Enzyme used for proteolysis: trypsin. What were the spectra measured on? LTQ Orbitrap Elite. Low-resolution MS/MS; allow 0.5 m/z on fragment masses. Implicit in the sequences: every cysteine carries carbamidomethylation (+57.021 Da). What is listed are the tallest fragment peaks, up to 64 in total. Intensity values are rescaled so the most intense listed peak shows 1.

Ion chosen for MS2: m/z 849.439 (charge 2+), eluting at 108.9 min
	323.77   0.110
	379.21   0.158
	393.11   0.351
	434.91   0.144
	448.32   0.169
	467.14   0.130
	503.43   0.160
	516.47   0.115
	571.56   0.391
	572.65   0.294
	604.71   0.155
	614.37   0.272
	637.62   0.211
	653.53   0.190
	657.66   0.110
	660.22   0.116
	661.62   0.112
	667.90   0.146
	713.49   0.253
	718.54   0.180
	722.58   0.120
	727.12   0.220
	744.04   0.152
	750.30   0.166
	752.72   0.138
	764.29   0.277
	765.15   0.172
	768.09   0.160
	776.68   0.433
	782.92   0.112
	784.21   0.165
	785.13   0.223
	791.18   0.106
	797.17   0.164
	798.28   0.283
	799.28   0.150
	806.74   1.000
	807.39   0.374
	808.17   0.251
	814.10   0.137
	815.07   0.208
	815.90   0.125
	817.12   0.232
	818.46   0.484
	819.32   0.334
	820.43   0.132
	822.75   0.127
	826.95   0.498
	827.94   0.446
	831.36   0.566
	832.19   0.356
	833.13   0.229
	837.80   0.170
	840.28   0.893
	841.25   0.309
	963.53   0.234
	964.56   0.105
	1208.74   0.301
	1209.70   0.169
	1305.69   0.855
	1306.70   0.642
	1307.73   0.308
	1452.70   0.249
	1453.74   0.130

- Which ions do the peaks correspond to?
  - 750.30: y6
- 1208.74: y10
- 1305.69: y11 +P
- 393.11: b4
- 1452.70: b13
- 776.68: b14^2+ +V
- 840.28: prec-H2O^2+
- 1306.70: y11 13C
- 1453.74: b13 13C

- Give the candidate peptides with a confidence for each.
  PGTHPPFITFNNEVK
Chance of being right: 0.99

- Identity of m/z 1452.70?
  m/z 1452.70 is labelled b13, which refers to the first 13 residues (PGTHPPFITFNNE), charge 1+.

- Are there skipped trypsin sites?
  No.

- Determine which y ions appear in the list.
  y6, y10 and y11.